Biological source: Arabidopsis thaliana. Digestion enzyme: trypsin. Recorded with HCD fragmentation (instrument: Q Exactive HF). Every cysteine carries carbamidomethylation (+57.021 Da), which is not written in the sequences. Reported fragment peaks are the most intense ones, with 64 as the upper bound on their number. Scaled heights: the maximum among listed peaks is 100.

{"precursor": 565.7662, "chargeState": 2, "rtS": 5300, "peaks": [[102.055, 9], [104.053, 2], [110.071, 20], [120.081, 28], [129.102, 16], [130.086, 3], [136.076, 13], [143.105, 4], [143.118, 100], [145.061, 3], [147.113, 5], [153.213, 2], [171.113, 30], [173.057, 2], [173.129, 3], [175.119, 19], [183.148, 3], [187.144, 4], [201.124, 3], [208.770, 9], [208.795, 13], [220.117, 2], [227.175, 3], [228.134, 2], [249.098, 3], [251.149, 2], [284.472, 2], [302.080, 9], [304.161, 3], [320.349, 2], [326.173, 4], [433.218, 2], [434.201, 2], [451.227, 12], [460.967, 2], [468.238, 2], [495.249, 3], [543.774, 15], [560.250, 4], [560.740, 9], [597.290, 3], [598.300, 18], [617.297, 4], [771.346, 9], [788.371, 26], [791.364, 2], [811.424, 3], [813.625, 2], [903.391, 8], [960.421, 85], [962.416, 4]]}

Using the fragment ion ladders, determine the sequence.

Converting the precursor at m/z 565.7662 (2+) to neutral mass gives 1129.518 Da.

y ions in order from the C-terminus, measured from water plus a proton (19.018):
y1 175.119: +156.101 = R
y2 304.161: +129.042 = E
y3 451.227: +147.066 = F
y4 598.300: +147.073 = F
y5 788.371: +190.071 = W(+3.99)
y6 903.391: +115.020 = D
y7 960.421: +57.030 = G
The last y ion falls 170.10 short of MH+, which corresponds to possibly A + V, or G + L/I (order not shown)

From the N-terminus, the b series, with one proton (1.007) as its origin:
b2 171.113: +170.106 = possibly A + V, or G + L/I (order not shown)
b3 228.134: +57.021 = G

These steps get as far as [170.106]GDW[Trp->Kynurenin]FFER, leaving the gaps open.

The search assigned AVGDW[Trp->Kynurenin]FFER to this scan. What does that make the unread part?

170.106: AV, 170.106 by calculation
Calculated mass 1129.519 Da; observed 1129.518 Da.

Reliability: probable
Annotation: 143.12: a2, 960.42: y7, 171.11: b2, 120.08: imm(F), 788.37: y5, 175.12: y1, 598.30: y4, 451.23: y3, 102.06: imm(E), 771.35: y5-NH3, 903.39: y6, 304.16: y2, 145.06: internal GD-CO, 433.22: y3-H2O, 228.13: b3, 434.20: y3-NH3, 173.06: internal GD